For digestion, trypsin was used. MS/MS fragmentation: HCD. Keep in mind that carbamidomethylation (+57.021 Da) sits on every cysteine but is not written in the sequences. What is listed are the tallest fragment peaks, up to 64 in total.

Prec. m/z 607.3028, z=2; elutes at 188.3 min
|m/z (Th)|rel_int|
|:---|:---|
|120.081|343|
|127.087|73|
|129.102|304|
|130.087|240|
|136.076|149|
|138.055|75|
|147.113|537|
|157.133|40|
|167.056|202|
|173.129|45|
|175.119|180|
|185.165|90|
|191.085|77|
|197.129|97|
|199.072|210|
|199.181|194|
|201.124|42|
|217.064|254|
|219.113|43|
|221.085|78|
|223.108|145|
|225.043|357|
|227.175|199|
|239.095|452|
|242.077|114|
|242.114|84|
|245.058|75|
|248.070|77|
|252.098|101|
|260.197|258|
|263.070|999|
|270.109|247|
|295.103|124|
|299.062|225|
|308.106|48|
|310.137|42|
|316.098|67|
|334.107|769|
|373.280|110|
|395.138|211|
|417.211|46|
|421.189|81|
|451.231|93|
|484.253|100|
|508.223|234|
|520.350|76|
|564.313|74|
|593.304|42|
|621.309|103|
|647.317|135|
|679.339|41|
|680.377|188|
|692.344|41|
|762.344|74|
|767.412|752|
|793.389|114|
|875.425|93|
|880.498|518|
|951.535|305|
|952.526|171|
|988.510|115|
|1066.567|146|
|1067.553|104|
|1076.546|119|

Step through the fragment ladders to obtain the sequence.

The neutral mass is 1212.591 Da for the 2+ precursor at m/z 607.3028.

With water plus a proton (19.018) as the starting point, the y ladder from the C-terminus reads:
y1 147.113: +128.095 = K
y2 260.197: +113.084 = L/I
y3 373.280: +113.083 = L/I
y4 520.350: +147.070 = F
y5 680.377: +160.027 = C(+57.02)
y6 767.412: +87.035 = S
y7 880.498: +113.086 = L/I
y8 951.535: +71.037 = A
y9 1066.567: +115.032 = D
The last y ion falls 147.03 short of MH+, which corresponds to M(+15.99)

The b ladder begins at 1.007 (a proton) and is read from the N-terminus:
b2 263.070: +262.063 = perhaps D + M(+15.99), or M + M (order unknown)
b3 334.107: +71.037 = A

For the matched peptide, M(ox)DALSCFLIK, the calculated mass is 1212.588 Da. Telling L from I takes more than these masses.

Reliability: confident
Labelled peaks: 147.113 y1; 260.197 y2; 373.280 y3; 520.350 y4; 680.377 y5; 767.412 y6; 880.498 y7; 951.535 y8; 1066.567 y9; 263.070 b2; 334.107 b3; 129.102 y1-H2O; 130.087 y1-NH3; 199.072 b2-CH4SO; 245.058 b2-H2O; 270.109 b3-CH4SO; 316.098 b3-H2O; 173.129 int. LS-CO; 199.181 int. LI-CO; 201.124 int. LS; 227.175 int. LI; 248.070 int. SC; 308.106 int. CF; 395.138 int. SCF; 421.189 int. CFL; 508.223 int. LSCF; 120.081 immonium F